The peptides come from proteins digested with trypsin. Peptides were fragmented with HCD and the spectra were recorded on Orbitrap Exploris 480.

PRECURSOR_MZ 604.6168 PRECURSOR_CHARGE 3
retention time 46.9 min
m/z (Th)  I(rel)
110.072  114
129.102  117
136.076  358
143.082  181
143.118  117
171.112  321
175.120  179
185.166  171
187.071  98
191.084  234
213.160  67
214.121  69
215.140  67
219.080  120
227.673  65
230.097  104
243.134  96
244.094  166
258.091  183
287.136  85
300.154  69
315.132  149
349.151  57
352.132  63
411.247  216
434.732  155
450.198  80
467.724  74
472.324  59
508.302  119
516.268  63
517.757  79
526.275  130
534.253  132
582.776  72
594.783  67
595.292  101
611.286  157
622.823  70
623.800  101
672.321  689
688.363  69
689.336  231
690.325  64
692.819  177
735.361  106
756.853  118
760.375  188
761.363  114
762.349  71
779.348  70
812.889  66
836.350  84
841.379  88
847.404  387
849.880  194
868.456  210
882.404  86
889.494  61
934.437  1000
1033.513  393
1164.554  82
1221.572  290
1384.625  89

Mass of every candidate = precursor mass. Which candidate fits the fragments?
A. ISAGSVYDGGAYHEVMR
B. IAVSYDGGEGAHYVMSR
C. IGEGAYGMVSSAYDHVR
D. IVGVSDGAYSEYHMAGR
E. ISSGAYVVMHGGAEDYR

The answer is C.

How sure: 0.99
Peak assignments:
* 110.072 = immonium H
* 136.076 = immonium Y
* 143.118 = a2+
* 171.112 = b2+
* 175.120 = y1+
* 187.071 = internal-GE
* 244.094 = internal-GEG
* 300.154 = b3+
* 315.132 = internal-GEGA
* 349.151 = internal-GAYG
* 352.132 = internal-YGM
* 411.247 = y3+
* 467.724 = y8++
* 526.275 = y4+
* 582.776 = y10++
* 611.286 = y11++
* 672.321 = y5-NH3+
* 689.336 = y5+
* 692.819 = y12++
* 756.853 = y14++
* 760.375 = y6+
* 779.348 = b8+
* 841.379 = y16-NH3++
* 847.404 = y7+
* 849.880 = y16++
* 934.437 = y8+
* 1033.513 = y9+
* 1164.554 = y10+
* 1221.572 = y11+
* 1384.625 = y12+